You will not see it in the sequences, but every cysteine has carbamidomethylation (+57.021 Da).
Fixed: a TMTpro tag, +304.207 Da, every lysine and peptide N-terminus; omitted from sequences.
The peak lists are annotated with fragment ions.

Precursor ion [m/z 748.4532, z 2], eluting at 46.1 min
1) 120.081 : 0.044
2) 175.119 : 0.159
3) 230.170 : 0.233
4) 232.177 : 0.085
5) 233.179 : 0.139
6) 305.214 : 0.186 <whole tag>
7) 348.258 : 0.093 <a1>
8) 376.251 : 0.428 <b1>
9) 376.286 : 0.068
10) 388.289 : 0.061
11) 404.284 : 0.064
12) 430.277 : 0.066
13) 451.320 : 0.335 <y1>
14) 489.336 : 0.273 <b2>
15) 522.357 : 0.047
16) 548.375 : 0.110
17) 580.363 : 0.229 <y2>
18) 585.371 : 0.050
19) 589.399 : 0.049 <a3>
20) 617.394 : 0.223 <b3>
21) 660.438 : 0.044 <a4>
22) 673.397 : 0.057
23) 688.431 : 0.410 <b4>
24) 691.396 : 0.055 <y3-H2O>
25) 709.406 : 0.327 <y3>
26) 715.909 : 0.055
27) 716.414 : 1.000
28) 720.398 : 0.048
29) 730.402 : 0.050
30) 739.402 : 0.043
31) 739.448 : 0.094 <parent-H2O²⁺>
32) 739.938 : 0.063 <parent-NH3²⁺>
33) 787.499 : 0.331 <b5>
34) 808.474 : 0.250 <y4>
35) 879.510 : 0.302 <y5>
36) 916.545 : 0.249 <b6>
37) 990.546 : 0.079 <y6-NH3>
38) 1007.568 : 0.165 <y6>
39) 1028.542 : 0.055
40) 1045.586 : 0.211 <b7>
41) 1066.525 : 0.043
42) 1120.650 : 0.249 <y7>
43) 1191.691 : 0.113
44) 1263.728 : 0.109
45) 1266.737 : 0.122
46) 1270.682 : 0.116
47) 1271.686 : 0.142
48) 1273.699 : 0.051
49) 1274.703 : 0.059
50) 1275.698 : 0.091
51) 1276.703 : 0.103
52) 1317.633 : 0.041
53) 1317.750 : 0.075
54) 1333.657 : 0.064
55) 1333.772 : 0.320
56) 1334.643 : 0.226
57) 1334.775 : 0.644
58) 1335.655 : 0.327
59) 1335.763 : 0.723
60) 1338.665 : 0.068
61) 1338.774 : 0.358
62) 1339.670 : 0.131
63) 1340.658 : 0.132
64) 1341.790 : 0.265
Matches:
  AIQAVEEK | 40%
  IAQAVEEK | 30%
  other | 30%
Two adjacent residues could be the other way round.

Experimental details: The origin of the sample is Mus musculus. Experimental condition: extract: streptavidin-enriched biotinylated proteins; fraction: fraction 4. Protease for the digest: trypsin. Peptides were fragmented with HCD.